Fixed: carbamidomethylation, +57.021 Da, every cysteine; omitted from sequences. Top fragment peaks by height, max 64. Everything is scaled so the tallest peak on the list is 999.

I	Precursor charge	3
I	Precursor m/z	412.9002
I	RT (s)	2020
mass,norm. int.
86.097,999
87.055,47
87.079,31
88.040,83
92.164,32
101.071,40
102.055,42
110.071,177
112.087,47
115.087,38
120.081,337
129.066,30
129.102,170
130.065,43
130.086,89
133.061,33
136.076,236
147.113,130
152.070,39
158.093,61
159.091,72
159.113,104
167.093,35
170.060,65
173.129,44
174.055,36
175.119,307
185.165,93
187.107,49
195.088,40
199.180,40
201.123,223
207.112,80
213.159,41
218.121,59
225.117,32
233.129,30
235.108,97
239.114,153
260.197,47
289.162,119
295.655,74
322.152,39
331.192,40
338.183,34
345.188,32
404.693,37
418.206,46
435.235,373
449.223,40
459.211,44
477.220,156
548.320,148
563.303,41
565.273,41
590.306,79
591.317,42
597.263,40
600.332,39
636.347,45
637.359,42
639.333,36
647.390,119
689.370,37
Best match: THTHIVIPYR
Conf.: 99%
Precursor mass error: +1.0 ppm
Share of listed intensity explained: 56%
Cleavages seen: 7 of 9
Protein match: Amyloid-beta precursor protein (App, P12023)
Residues: 107-116
Ion assignments: L/I immonium = 86.097 | H immonium = 110.071 | R-NH3 immonium = 112.087 | Y immonium = 136.076 | y1-NH3 = 158.093 | y1 = 175.119 | int. IV-CO = 185.165 | int. IV = 213.159 | y3 2+ = 218.121 | b2 = 239.114 | b5 2+ = 295.655 | b3-H2O = 322.152 | y2 = 338.183 | b6 2+ = 345.188 | y3-NH3 = 418.206 | y3 = 435.235 | a4 = 449.223 | b4-H2O = 459.211 | b4 = 477.220 | y4 = 548.320 | b5 = 590.306 | y5 = 647.390 | b6 = 689.370

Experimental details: The sample under study is from Mus musculus. Sample details: material: brain tryptic digest; dose: 100 ng peptide injected. Digestion of the proteins employed trypsin. Run on Q Exactive, fragmented with HCD.